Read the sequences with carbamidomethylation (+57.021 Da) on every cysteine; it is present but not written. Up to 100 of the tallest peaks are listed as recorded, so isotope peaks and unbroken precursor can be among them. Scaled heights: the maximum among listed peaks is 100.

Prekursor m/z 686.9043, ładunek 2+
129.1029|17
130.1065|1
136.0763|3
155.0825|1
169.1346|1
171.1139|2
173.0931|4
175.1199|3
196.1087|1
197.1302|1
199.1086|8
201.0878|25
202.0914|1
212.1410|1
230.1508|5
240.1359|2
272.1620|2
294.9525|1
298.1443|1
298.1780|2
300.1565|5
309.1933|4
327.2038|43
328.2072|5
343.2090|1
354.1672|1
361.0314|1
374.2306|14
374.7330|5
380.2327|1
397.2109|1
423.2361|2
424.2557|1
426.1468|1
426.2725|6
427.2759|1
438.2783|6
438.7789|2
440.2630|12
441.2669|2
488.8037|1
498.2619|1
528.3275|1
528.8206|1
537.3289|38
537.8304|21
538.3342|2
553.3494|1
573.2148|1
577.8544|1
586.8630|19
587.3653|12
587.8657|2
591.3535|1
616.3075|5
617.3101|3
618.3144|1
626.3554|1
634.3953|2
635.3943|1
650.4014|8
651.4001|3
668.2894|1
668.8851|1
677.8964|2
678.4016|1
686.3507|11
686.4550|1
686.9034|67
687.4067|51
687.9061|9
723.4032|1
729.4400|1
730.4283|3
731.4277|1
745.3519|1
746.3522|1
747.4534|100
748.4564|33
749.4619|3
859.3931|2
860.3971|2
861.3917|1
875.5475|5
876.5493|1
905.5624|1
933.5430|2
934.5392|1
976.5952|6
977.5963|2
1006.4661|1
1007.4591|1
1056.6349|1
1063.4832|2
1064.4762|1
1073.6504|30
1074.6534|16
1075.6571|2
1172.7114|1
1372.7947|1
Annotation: 169.1346 -> internal-VP-CO | 171.1139 -> internal-PT-CO | 173.0931 -> a2 | 175.1199 -> y1 | 197.1302 -> internal-VP | 199.1086 -> internal-PT | 201.0878 -> b2 | 202.0914 -> b2 isotope | 212.1410 -> internal-TK-H2O | 230.1508 -> internal-TK | 272.1620 -> a3 | 298.1780 -> internal-VPT | 300.1565 -> b3 | 309.1933 -> internal-PTK-H2O | 327.2038 -> internal-PTK | 328.2072 -> internal-PTK isotope | 343.2090 -> y3 | 374.2306 -> y7²⁺ | 374.7330 -> y7²⁺ isotope | 397.2109 -> b4 | 423.2361 -> y4-NH3 | 424.2557 -> internal-PTKP | 426.2725 -> internal-VPTK | 427.2759 -> internal-VPTK isotope | 438.2783 -> y8²⁺ | 438.7789 -> y8²⁺ isotope | 440.2630 -> y4 | 441.2669 -> y4 isotope | 488.8037 -> y9²⁺ | 498.2619 -> b5 | 528.3275 -> y10-H2O²⁺ | 528.8206 -> y10-NH3²⁺ | 537.3289 -> y10²⁺ | 537.8304 -> y10²⁺ isotope | 538.3342 -> y10²⁺ 2nd isotope | 553.3494 -> y5 | 577.8544 -> y11-H2O²⁺ | 586.8630 -> y11²⁺ | 587.3653 -> y11²⁺ isotope | 587.8657 -> y11²⁺ 2nd isotope | 626.3554 -> b6 | 634.3953 -> internal-PTKPPL | 635.3943 -> internal-PTKPPL isotope | 650.4014 -> y6 | 651.4001 -> y6 isotope | 677.8964 -> precursor-H2O²⁺ | 678.4016 -> precursor-H2O²⁺ isotope | 686.9034 -> precursor²⁺ | 687.4067 -> precursor²⁺ isotope | 687.9061 -> precursor²⁺ 2nd isotope | 723.4032 -> b7 | 730.4283 -> y7-NH3 | 731.4277 -> y7-NH3 isotope | 747.4534 -> y7 | 748.4564 -> y7 isotope | 749.4619 -> y7 2nd isotope | 875.5475 -> y8 | 876.5493 -> y8 isotope | 933.5430 -> b9 | 934.5392 -> b9 isotope | 976.5952 -> y9 | 977.5963 -> y9 isotope | 1073.6504 -> y10 | 1074.6534 -> y10 isotope | 1075.6571 -> y10 2nd isotope | 1172.7114 -> y11 | 1372.7947 -> precursor
Possible sequences:
#1 AEVPTKPPLPPAR (confident)
Theoretical neutral mass: 1371.7874 Da
Mass error: +4.8 ppm
Protein match: Endoplasmic reticulum mannosyl-oligosaccharide 1,2-alpha-mannosidase (MAN1B1, Q9UKM7)
Protein positions: 226-238
Taxon: Homo sapiens

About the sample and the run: The sample originates from Homo sapiens. Peptides were generated by digestion with trypsin. Acquired with HCD fragmentation.